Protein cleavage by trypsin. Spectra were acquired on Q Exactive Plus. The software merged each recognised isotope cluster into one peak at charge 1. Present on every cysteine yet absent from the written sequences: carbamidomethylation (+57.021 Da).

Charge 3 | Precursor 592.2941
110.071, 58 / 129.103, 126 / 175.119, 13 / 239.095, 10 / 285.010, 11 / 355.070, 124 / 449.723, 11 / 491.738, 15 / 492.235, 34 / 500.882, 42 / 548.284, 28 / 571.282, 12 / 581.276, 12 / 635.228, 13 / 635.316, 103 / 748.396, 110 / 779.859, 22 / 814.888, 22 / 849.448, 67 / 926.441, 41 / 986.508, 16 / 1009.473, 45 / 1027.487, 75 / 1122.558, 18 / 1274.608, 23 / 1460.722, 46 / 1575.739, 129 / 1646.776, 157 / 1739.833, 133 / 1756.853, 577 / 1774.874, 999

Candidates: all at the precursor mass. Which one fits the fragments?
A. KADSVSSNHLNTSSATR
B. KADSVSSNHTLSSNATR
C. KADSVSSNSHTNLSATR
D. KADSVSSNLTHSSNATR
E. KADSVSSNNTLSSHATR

(B)

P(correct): 0.99
What each peak is:
y1 175.119
y5 548.284
y6 635.316
y7 748.396
y8 849.448
y9 986.508
y12 1274.608
y14 1460.722
y15 1575.739
y16 1646.776
b9 926.441
b10 1027.487
y15-NH3 2+ 779.859
y16-H2O 2+ 814.888
b6-NH3 571.282
b10-H2O 1009.473
b11-H2O 1122.558
parent 1774.874
H immonium 110.071